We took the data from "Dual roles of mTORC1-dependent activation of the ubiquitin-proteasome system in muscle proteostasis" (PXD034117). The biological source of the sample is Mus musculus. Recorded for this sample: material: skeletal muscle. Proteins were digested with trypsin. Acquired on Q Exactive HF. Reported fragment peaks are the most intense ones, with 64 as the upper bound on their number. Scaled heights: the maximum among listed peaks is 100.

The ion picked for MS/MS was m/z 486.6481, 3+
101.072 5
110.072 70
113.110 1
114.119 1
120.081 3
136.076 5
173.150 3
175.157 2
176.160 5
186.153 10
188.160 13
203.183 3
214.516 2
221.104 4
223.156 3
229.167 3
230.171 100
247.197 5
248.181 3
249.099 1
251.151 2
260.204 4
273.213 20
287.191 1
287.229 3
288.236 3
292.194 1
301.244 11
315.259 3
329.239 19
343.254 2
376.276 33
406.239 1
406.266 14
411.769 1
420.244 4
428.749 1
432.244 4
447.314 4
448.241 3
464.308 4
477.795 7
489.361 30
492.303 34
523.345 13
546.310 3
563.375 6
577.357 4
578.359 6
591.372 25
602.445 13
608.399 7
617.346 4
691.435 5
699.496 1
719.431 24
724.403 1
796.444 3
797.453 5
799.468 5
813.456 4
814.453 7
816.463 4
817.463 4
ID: [TMT6plex]-VYVQHLLK[TMT6plex] [very high]
Modified residues: a TMT 6/10/11-plex tag on the N-terminus and a TMT 6/10/11-plex tag on K8
Elemental formula: C64[13C]8H118N14[15N]2O15
Calculated monoisotopic mass: 1456.9172 Da
Precursor mass error: +3.6 ppm
Share of listed intensity explained: 65%
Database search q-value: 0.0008
Precursor neutral mass: 1456.922 Da
Peak labels: immonium Q (101.072), immonium H (110.072), immonium Y (136.076), int(HL-28) (223.156), whole tag (230.171), int(HL) (251.151), a(1) (301.244), b(1) (329.239), y(1) (376.276), b(5)^2+ (428.749), a(2) (464.308), y(2) (489.361), b(2) (492.303), a(3) (563.375), b(3) (591.372), y(3) (602.445), a(4) (691.435), b(4) (719.431)